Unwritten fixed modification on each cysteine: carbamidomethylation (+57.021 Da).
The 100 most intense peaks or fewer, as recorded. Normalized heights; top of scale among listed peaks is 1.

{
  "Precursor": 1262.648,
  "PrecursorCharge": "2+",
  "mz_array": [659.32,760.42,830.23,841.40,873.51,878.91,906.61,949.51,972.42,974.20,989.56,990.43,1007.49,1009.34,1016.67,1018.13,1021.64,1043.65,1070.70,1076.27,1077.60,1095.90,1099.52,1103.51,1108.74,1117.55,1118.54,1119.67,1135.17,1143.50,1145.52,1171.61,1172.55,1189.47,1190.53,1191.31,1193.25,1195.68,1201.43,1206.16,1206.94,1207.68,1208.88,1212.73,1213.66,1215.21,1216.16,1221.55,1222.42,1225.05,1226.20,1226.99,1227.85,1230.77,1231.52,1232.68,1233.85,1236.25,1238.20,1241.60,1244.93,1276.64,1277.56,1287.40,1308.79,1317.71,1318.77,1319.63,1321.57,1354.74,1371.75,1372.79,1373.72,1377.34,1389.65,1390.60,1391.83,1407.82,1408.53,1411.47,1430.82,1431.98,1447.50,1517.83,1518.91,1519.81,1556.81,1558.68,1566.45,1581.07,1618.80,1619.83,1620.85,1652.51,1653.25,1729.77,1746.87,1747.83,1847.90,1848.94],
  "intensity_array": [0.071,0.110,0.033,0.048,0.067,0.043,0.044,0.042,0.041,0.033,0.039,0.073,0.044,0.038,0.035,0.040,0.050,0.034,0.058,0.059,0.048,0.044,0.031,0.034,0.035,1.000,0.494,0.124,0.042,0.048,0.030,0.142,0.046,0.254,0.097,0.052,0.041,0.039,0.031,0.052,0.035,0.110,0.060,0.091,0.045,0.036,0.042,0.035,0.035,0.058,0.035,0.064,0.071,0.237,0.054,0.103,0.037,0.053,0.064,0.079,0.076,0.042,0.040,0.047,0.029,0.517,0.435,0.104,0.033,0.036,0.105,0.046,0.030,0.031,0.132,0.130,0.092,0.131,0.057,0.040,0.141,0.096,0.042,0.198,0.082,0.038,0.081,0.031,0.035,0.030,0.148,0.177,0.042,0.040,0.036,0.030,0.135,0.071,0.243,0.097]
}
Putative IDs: {"M[Oxidation]ELSSLTQTSISLPFITATADGPK": 0.99}
Modified residues: oxidation on M1; Molecular formula: C110H182N26O39S; Calculated mass: 2523.2778 Da; Intensity explained: 59%; Cleavages seen: 9 of 23; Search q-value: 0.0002; Protein: Uncharacterized protein (KP509_36G024300, A0A8T2QBC0); Position in protein: 345-368; Taxon: Ceratopteris richardii
Marked peaks: y8 at 760.42, y9 at 873.51, b8 at 906.61, b9-H2O at 989.56, b9-NH3 at 990.43, b9 at 1007.49, b10-NH3 at 1077.60, y11-H2O at 1099.52, y11 at 1117.55, y11 isotope at 1118.54, b11-H2O or y23^2+ at 1189.47, b11 at 1207.68, b11 isotope at 1208.88, y12-H2O at 1212.73, y12 at 1230.77, b12-H2O at 1276.64, y13 at 1317.71, y13 isotope at 1318.77, b13-H2O at 1389.65, b13-H2O isotope at 1390.60, b13 at 1407.82, y14 at 1430.82, y14 isotope at 1431.98, y15 at 1517.83, y15 isotope at 1518.91, y16 at 1618.80, y16 isotope at 1619.83, y17 or b16-H2O at 1746.87, y18 at 1847.90

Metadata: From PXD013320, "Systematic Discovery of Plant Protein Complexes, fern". The sample originates from Ceratopteris richardii. Experimental condition: run type: fraction series; material: frond extract; extract: native extract, size exclusion chromatography. Proteolytic enzyme: trypsin. Instrument: Orbitrap Fusion. Low-resolution MS/MS; allow 0.5 m/z on fragment masses.